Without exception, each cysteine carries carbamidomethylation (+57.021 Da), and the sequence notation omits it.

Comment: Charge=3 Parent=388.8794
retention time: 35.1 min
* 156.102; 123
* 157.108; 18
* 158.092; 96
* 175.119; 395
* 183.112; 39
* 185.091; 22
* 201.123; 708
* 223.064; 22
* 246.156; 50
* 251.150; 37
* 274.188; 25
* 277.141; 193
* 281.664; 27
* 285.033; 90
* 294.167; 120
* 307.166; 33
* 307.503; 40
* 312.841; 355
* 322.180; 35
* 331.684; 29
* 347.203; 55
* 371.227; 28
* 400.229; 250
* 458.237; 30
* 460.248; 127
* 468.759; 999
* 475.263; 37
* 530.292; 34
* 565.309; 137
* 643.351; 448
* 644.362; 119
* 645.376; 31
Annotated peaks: y8(2+) at 468.76 | a2 at 201.12 | y6 at 643.35 | y1 at 175.12 | y8(3+) at 312.84 | y7(2+) at 400.23 | internal HR at 294.17 | y1-17 at 158.09 | y3 at 347.20 | y2 at 246.16 | internal IH at 251.15 | y4 at 475.26 | y6(2+) at 322.18 | y4-17 at 458.24 | y1-18 at 157.11
First choice: DIHRPAQTAR
Estimated confidence: very strong, 99%
Alternatives: none
Formula: C48H81N19O15
Monoisotopic mass: 1163.6160 Da
Precursor mass error: +0.4 ppm
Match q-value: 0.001
Protein's organism: Pseudomonas aeruginosa
Precursor neutral mass: 1163.616 Da
Cleavage: one end was not made by the enzyme
Stretches of unproven order: D1-I2, P5-A6

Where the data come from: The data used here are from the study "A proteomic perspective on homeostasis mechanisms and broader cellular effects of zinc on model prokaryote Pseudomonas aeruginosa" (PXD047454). The sample analysed here came from Pseudomonas aeruginosa PAO1. Experimental condition: material: cells; medium: M9 minimal medium; time: 16 h (mid-log phase). Protease: trypsin. Instrument = Q Exactive.